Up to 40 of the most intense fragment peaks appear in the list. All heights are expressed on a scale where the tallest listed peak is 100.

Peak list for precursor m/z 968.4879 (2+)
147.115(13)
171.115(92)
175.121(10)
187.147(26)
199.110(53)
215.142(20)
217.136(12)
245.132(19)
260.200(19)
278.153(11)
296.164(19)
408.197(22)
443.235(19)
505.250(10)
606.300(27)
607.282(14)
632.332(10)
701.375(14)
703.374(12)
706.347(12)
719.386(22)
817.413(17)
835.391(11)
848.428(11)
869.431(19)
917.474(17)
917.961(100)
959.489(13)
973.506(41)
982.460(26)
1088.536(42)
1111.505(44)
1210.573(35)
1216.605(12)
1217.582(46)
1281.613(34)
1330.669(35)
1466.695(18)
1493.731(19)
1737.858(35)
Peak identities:
y1 147.115
y2 260.200
y5 632.332
y6 703.374
y7 817.413
y9 973.506
y10 1088.536
y11 1217.582
y12 1330.669
y13 1493.731
y15 1737.858
y15++ 869.431
y16++ 917.961
b2 199.110
b3 296.164
b4 443.235
b5 606.300
b6 719.386
b7 848.428
b3-H2O 278.153
b6-H2O 701.375
a2 171.115
internal PF-CO 217.136
internal PF 245.132
internal PFY 408.197
internal PPFY 505.250
Best candidate: TPPFYIEN(+0.98)GVNANEELK (near certain)
Modifications: deamidation on N8 | Molecular formula: C87H130N20O30 | Backbone bonds with an ion: 13 of 16 | Neutral mass: 1934.961 Da | Residues whose order the peaks leave open: G9-V10, N13-E15

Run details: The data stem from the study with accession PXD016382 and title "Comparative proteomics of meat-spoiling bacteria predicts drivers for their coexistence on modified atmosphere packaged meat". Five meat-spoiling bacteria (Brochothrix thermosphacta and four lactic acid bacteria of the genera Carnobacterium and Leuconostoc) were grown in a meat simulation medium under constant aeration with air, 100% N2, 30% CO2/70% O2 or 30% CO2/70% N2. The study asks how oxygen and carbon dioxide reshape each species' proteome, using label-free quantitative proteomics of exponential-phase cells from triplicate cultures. Experimental condition: material: bacterial cells; medium: meat simulation medium; time: exponential growth phase. The digest was prepared with trypsin. Measured on Q Exactive HF-X (HCD).